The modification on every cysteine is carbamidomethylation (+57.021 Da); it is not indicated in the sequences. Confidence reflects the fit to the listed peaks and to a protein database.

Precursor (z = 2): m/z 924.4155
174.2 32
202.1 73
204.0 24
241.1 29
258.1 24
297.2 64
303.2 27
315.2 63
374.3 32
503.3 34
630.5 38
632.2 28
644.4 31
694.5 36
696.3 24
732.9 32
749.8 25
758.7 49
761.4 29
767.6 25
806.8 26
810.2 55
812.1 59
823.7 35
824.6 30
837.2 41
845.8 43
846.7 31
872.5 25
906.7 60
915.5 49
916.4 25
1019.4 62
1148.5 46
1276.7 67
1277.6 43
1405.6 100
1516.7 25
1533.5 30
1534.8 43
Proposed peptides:
- NSLQEQQ(+0.98)EEEEEARK, probability 90%
- NSLQEQ(+0.98)QEEEEEARK, probability 5%
Same sequence; the site is what is uncertain.
PTMs: deamidation on Q7; Precursor mass error: -0.9 ppm; Backbone bonds with an ion: 10 of 14; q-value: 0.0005; Species: Homo sapiens; Measured neutral mass: 1846.816 Da; Stretches of unproven order: N1-S2, R14-K15
Marked peaks for the first candidate:
- a2, 174.2
- b2, 202.1
- b3-H2O, 297.2
- y2, 303.2
- b3, 315.2
- y3, 374.3
- y4, 503.3
- y6, 761.4
- y12^2, 767.6
- y7-H2O, 872.5
- precursor-H2O^2, 915.5
- y8, 1019.4
- y9, 1148.5
- y10, 1276.7
- y10 M+1, 1277.6
- y11, 1405.6
- y12-NH3, 1516.7

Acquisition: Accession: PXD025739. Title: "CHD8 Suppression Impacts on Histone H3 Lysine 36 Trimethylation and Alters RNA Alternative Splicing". Material from Homo sapiens was analysed. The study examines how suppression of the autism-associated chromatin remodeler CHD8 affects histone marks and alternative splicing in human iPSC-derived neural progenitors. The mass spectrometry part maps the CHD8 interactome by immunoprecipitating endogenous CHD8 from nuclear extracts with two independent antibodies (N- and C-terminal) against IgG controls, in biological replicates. Sample details: strain: iPSC-derived neural progenitor line GM8330-8; material: nuclear fraction; treatment: CHD8 immunoprecipitation (antibody NB100-60418, C-terminal); extract: co-immunoprecipitate, in-gel trypsin digest. Enzyme: trypsin. The measurements used Orbitrap Fusion as the mass spectrometer and HCD for fragmentation. Expect fragment mass errors of up to 0.5 m/z.